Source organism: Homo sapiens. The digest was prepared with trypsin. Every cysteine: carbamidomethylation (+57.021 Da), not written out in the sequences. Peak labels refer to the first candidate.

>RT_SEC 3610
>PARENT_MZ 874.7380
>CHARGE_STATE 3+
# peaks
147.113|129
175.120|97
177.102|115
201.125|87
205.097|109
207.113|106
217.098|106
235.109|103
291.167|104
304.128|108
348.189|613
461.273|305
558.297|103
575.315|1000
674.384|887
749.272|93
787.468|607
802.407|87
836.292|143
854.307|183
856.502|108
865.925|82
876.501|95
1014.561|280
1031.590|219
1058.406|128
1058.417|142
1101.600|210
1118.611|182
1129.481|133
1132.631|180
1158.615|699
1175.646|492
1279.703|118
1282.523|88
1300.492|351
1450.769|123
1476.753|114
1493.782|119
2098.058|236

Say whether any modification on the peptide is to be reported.
Yes. Reportable: citrullination on R20.

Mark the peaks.
147.113 is y1 +K, 291.167 is y3 +GS, 348.189 is y4 +G, 461.273 is y5 +L, 575.315 is y6 +N, 674.384 is y7 +V, 787.468 is y8 +L, 1031.590 is y10 +R(cit)S, 1118.611 is y11 +S, 1175.646 is y12 +G, 1493.782 is y16, 235.109 is b2 +FS, 854.307 is b10, 1058.406 is b12 +FG, 1300.492 is b16, 558.297 is y6-17, 856.502 is y9-18, 1014.561 is y10-17, 1101.600 is y11-17, 1158.615 is y12-17, 1476.753 is y16-17, 802.407 is y18-18^2+, 217.098 is b2-18, 304.128 is b3-18, 749.272 is b9-18, 836.292 is b10-18, 1129.481 is b25-17^2+, 207.113 is a2, 177.102 is int(FG-28), 201.125 is int(SL), 205.097 is int(FG)

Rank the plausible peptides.
FSSCGGGGGSFGAGGGFGSR(cit)SLVNLGGSK
Confidence: strong, 90%

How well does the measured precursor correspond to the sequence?
Calculation gives m/z 874.7382, hence an error of -0.3 ppm.